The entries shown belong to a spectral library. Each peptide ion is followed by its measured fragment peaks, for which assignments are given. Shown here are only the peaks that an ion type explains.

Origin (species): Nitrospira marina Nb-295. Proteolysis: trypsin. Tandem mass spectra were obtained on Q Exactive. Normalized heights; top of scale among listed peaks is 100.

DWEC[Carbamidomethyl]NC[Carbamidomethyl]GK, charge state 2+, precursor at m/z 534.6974
159.0921; 14 (immonium W),
204.1344; 20 (y2+),
262.0852; 2 (int(EC[Carbamidomethyl]-CO)),
272.0713; 4 (int(EC[Carbamidomethyl]-H2O)),
274.1190; 100 (a2+),
275.0831; 7 (int(C[Carbamidomethyl]N)),
284.1023; 18 (b2-H2O+),
290.0802; 3 (int(EC[Carbamidomethyl])),
302.1143; 27 (b2+),
364.1646; 27 (y3+),
435.1116; 4 (int(C[Carbamidomethyl]NC[Carbamidomethyl])),
461.1812; 4 (y4-NH3+),
478.2092; 18 (y4+),
564.1519; 3 (int(EC[Carbamidomethyl]NC[Carbamidomethyl])),
621.2123; 4 (y5-NH3+),
638.2368; 40 (y5+),
749.2711; 23 (y6-H2O+),
767.2831; 55 (y6+)
Conf.: 0.99